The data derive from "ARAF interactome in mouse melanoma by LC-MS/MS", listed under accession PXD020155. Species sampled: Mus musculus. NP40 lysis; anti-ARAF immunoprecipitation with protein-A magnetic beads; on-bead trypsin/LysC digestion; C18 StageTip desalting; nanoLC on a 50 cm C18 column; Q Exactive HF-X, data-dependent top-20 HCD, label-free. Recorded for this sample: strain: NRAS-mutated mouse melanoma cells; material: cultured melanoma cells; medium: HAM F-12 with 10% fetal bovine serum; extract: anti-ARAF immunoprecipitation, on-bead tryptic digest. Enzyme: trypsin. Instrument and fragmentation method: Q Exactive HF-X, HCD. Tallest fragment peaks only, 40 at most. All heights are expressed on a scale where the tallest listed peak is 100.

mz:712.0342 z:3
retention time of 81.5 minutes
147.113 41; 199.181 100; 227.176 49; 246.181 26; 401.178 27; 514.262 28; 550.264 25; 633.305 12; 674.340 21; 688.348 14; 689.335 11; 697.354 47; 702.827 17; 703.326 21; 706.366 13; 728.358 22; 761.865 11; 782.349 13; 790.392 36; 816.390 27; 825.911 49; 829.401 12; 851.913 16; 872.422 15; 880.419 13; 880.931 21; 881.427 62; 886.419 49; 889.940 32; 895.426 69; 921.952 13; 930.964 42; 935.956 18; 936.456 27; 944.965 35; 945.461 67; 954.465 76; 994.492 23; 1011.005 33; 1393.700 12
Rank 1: LLEQAWPLSEAQVQASVVK plus a calcium ion in place of two protons (+37.947 Da), site not determined
Chance of being right: 40%
Alternative assignments: nothing close
Fragment assignments: 147.113 [y1 +K], 246.181 [y2 +V], 1393.700 [y13], 697.354 [y13²⁺], 790.392 [y14²⁺ +W], 825.911 [y15²⁺ +A], 889.940 [y16²⁺ +Q], 954.465 [y17²⁺ +E], 1011.005 [y18²⁺ +L], 674.340 [y18³⁺], 227.176 [b2 +LL], 688.348 [y13-H2O²⁺], 880.931 [y16-H2O²⁺], 881.427 [y16-NH3²⁺], 945.461 [y17-H2O²⁺], 199.181 [a2]